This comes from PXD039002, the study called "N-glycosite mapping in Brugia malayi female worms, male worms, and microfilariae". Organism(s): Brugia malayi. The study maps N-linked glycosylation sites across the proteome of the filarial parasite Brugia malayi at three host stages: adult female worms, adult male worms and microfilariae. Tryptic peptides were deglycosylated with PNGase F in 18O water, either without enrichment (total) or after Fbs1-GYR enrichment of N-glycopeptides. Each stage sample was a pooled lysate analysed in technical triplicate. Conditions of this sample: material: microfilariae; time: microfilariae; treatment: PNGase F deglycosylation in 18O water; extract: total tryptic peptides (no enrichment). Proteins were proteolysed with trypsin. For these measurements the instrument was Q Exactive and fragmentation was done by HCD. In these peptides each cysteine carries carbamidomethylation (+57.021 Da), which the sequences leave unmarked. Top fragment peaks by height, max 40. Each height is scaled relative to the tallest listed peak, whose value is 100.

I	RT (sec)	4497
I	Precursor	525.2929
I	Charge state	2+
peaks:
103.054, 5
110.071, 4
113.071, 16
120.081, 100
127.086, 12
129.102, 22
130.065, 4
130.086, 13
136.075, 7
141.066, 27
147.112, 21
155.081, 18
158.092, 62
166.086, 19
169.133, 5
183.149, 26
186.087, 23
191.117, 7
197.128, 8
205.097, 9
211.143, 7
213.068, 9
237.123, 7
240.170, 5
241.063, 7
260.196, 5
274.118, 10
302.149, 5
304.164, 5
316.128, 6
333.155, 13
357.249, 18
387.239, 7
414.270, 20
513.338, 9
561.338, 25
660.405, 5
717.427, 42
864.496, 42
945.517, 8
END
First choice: NAFGVFGPIK 0.99
Elemental formula: C51H76N12O12; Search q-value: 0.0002; Stretches of unproven order: N1-A2
Assigned peaks:
  147.11 y1
  260.20 y2
  357.25 y3
  414.27 y4
  561.34 y5
  660.41 y6
  717.43 y7
  864.50 y8
  186.09 b2
  333.16 b3
  129.10 y1-H2O
  130.09 y1-NH3
  316.13 b3-NH3
  158.09 a2
  127.09 int. GP-CO
  155.08 int. GP
  183.15 int. PI-CO
  205.10 int. FG
  211.14 int. PI
  302.15 int. FGP
  304.16 int. FGV
  120.08 Imm-F